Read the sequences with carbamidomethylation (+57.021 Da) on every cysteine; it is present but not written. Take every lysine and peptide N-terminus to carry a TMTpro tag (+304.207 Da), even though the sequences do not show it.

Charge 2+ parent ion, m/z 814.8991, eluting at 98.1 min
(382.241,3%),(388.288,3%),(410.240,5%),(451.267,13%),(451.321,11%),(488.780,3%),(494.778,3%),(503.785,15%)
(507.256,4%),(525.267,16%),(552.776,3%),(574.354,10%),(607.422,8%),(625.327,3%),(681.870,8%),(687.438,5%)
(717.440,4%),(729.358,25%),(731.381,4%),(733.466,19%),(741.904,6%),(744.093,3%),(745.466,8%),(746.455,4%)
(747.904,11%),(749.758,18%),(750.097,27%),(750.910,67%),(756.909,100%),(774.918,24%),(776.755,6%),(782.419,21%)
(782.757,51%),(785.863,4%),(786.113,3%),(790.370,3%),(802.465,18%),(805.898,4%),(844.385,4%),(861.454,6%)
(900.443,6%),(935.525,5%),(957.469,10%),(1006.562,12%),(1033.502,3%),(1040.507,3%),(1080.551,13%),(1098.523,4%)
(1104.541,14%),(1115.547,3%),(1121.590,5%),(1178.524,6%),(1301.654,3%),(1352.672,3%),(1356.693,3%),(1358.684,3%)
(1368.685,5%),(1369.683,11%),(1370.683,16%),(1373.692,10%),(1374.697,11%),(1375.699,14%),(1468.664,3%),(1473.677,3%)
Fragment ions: 451.267 is y3 | 729.358 is y5 | 844.385 is y6 | 957.469 is y7 | 900.443 is b5 | 1178.524 is b7 | 1040.507 is y8-H3PO4 | 574.354 is b3-H3PO4 | 687.438 is b4-H3PO4 | 802.465 is b5-H3PO4 | 1080.551 is b7-H3PO4 | 1356.693 is b9-H3PO4 | 805.898 is precursor-H2O^2
Match: SVT(+79.97)IDYDLYR (moderate); else S(+79.97)VTIDYDLYR (very low)
Localization is not certain.
Protein: Uncharacterized protein (PF3D7_1445700, Q8IL16); Residues: 213-222; Protein's organism: Plasmodium falciparum; Precursor neutral mass: 1627.784 Da

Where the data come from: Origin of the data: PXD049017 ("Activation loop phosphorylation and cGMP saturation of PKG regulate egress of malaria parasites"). Material from Plasmodium falciparum 3D7 was analysed. The study examines how stimulation loop phosphorylation (T695) and cGMP binding regulate the Plasmodium falciparum cGMP-dependent protein kinase PKG during egress. Schizonts from a PKG-GFP control line and rapamycin-treated T695A and T695E mutant lines were synchronised with compound 2, released for 15 minutes, and profiled by TMTpro 18-plex phosphoproteomics. All conditions are mixed in each run. Sample details: strain: 3D7; material: schizonts; treatment: compound 2 for 2 h then washout for 15 min; extract: phosphopeptides (SMOAC TiO2 and Fe-NTA), high pH reversed-phase fraction; tmt mix: PKG-GFP control, pkg T695A and pkg T695E lines (rapamycin treated), 3 biological x 2 technical replicates; fraction: 4. Digestion enzyme: trypsin. Instrument and fragmentation method: Orbitrap Eclipse, CID.